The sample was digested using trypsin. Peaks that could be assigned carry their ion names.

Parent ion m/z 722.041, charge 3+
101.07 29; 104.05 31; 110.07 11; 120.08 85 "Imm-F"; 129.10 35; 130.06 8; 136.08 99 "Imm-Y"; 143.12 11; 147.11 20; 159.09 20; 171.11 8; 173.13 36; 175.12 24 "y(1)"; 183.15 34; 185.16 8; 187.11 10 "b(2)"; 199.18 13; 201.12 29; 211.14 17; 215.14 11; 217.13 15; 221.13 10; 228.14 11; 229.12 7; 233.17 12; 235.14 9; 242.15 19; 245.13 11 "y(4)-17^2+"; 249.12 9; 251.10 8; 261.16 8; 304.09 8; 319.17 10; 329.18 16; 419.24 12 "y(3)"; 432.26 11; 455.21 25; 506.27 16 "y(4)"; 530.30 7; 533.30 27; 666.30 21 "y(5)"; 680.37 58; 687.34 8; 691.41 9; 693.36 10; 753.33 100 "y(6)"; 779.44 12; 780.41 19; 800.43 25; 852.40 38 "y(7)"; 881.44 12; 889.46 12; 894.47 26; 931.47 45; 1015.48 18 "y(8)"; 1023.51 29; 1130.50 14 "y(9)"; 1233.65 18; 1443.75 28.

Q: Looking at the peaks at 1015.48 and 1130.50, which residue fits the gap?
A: The step is 115.02; aspartate (D) has residue mass 115.03 and matches it.

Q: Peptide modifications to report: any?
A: Yes. On the peptide: carbamidomethylation on C15.

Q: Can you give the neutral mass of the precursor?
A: Neutral mass = 3 × (m/z − 1.00728) = 2163.101 Da.

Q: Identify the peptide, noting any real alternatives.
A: SVAFFAKLGLDYVSC(+57.02)SPFR
Probability: 0.90

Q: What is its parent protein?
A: Pyruvate, phosphate dikinase (MtrunA17_Chr4g0066381, A0A396IF27, Medicago truncatula), residues 912 to 930.

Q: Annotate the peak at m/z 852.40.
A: It is y(7) at m/z 852.40: the last 7 residues (VSCSPFR), charge 1+.

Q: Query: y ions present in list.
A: y1, y3, y4, y5, y6, y7, y8 and y9.